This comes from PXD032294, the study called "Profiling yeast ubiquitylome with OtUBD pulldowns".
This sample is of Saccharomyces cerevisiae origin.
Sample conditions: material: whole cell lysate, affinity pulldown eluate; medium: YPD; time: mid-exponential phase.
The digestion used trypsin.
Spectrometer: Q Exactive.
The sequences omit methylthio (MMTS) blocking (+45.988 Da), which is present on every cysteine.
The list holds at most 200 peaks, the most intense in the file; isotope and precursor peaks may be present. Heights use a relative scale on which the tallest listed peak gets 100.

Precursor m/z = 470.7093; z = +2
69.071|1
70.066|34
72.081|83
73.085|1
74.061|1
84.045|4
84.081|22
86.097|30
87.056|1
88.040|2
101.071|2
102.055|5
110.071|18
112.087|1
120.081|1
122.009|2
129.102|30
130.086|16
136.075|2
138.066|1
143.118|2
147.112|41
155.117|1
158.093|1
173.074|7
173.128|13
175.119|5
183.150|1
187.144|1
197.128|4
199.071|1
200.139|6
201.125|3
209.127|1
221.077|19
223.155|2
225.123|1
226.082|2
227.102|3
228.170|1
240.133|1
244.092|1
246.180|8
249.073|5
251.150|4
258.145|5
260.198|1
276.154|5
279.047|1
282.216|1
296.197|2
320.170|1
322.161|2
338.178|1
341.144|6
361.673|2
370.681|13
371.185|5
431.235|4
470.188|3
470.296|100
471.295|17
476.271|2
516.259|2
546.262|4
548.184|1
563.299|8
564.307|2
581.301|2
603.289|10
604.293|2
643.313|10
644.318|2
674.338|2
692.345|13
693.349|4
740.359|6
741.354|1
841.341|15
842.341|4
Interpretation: VCESSIEK
Conf.: 99%
Mods: only the fixed ones; Theoretical neutral mass: 939.4042 Da; From protein: Pumilio homology domain family member 6 (PUF6, Q04373); Location: 286-293; Residues the ladder does not order: S5-I6
Assigned peaks:
* 72.081 = imm(V)
* 73.085 = imm(V) 13C
* 84.045 = imm(E-H2O)
* 84.081 = imm(K-NH3)
* 86.097 = imm(L/I)
* 102.055 = imm(E)
* 129.102 = y(1)-H2O
* 130.086 = y(1)-NH3
* 147.112 = y(1)
* 173.128 = internal-SI-CO
* 201.125 = internal-SI
* 221.077 = a(2)
* 249.073 = b(2)
* 258.145 = y(2)-H2O
* 276.154 = y(2)
* 279.047 = internal-CE
* 476.271 = y(4)
* 563.299 = y(5)
* 564.307 = y(5) 13C
* 674.338 = y(6)-H2O
* 692.345 = y(6)
* 693.349 = y(6) 13C
* 841.341 = y(7)
* 842.341 = y(7) 13C